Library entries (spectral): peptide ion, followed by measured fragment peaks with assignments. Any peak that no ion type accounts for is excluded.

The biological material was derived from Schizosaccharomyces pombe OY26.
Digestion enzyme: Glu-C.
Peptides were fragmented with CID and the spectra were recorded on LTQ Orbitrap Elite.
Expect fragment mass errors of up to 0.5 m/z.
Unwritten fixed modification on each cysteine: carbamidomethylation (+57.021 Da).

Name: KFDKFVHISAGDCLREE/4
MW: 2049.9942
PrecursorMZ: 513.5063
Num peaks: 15
353.66 21 y5²⁺
391.25 3 b3
415.12 14 y3-H2O
433.19 96 y3
434.12 19 y3 13C
449.35 52 b12³⁺
540.47 9 b14³⁺
546.29 69 y4
547.26 25 y4 13C
592.63 60 b15³⁺ or y15³⁺
615.84 14 b11²⁺
635.61 54 b16³⁺
673.73 100 b12²⁺
706.28 8 y5
753.37 35 b13²⁺
P(correct): 0.99

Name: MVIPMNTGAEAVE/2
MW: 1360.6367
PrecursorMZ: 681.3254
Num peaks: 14
203.10 6 a2
344.30 16 b3
500.23 8 y5-H2O
554.37 5 b5-H2O
575.28 4 y6
769.50 8 b7-H2O
772.33 9 y8-H2O
787.37 17 b7
790.47 15 y8
1018.39 100 y10
1044.52 13 b10
1097.60 4 b11-H2O
1115.57 39 b11
1214.62 13 b12
P(correct): 0.99

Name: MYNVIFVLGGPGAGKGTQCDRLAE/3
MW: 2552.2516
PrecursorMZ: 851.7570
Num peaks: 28
267.24 2 a2
409.20 7 b3
410.23 2 b3 13C
488.28 4 y4
508.25 7 b4
621.44 5 b5
622.42 2 b5 13C
730.58 13 y14²⁺
751.42 4 b6-NH3
759.18 46 y15²⁺
763.39 3 y6
768.40 2 b6
787.75 100 y16²⁺
867.44 3 b7
868.51 2 b7 13C
891.59 3 y7
893.89 43 y18²⁺
963.58 3 b8-NH3
967.46 97 y19²⁺
980.58 9 b8
981.56 3 b8 13C
1024.00 85 y20²⁺
1037.62 6 b9
1038.60 3 b9 13C
1049.54 6 y9
1050.63 3 y9 13C
1073.18 5 y21²⁺
1203.98 12 b23²⁺
P(correct): 0.99

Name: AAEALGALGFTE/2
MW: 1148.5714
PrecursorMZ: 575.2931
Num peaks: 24
249.20 16 y2
272.27 4 b3
315.29 3 a4
343.21 12 b4
396.28 3 y3
428.26 19 a5
435.13 22 y4-H2O
438.26 3 b5-H2O
453.33 13 y4
456.22 49 b5
457.29 2 b5 13C
495.44 9 b6-H2O
513.47 13 b6
548.20 14 y5-H2O
584.46 13 b7
619.34 5 y6-H2O
676.28 15 y7-H2O
679.48 5 b8-H2O
694.28 100 y7
697.38 35 b8
754.46 5 b9
807.42 11 y8
878.64 9 y9
901.61 18 b10
P(correct): 0.99

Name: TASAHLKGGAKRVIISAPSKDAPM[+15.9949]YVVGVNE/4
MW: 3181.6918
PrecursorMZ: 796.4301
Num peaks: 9
262.02 20 y2
517.28 18 y5
696.13 14 b14²⁺
721.21 72 y20³⁺ or b22³⁺
856.81 100 b25³⁺
889.41 69 b26³⁺
909.36 18 y8-NH3
953.59 35 y18²⁺
974.45 72 b29³⁺
P(correct): 0.98